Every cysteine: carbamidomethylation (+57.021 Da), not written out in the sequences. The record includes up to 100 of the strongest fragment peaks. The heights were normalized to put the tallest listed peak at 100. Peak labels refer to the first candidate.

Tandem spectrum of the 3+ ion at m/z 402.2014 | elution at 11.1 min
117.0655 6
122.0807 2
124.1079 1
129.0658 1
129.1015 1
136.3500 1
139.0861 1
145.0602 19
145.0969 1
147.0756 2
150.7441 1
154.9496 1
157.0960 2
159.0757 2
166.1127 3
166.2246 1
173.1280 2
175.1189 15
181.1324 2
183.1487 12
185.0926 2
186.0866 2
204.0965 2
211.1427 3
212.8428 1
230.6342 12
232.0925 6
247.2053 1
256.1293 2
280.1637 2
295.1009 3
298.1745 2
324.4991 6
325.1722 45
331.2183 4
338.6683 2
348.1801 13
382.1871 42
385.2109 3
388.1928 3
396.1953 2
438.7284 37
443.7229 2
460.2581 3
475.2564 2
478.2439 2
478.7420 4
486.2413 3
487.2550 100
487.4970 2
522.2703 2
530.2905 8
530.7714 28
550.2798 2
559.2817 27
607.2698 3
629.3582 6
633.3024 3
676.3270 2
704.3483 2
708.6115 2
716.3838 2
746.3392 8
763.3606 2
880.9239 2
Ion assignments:
ion	m/z
a2	117.0655
b2	145.0602
int. SP-CO	157.0960
y2++	166.1127
y1	175.1189
int. PI-CO	183.1487
int. SP	185.0926
a3	204.0965
int. PI	211.1427
y3++	230.6342
b3	232.0925
int. SPI-H2O	280.1637
int. SPI	298.1745
y8+++	325.1722
y2	331.2183
y5++	338.6683
y6++	382.1871
precursor-H2O+++	396.1953
y7++	438.7284
y3	460.2581
y8-H2O++	478.2439
y8-NH3++	478.7420
y8++	487.2550
y9++	530.7714
y10-H2O++	550.2798
y10++	559.2817
y5	676.3270
y6-NH3	746.3392
y6	763.3606
Candidate: SGSPISSEERR, probability 99%
PTMs: none; Precursor mass error: -1.7 ppm; From protein: DNA-directed RNA polymerase II subunit GRINL1A (POLR2M, P0CAP2); Taxon: Homo sapiens; Residues the ladder does not order: S7-E8

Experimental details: Taxon: Homo sapiens. The protease used was trypsin. How were the ions fragmented? By HCD.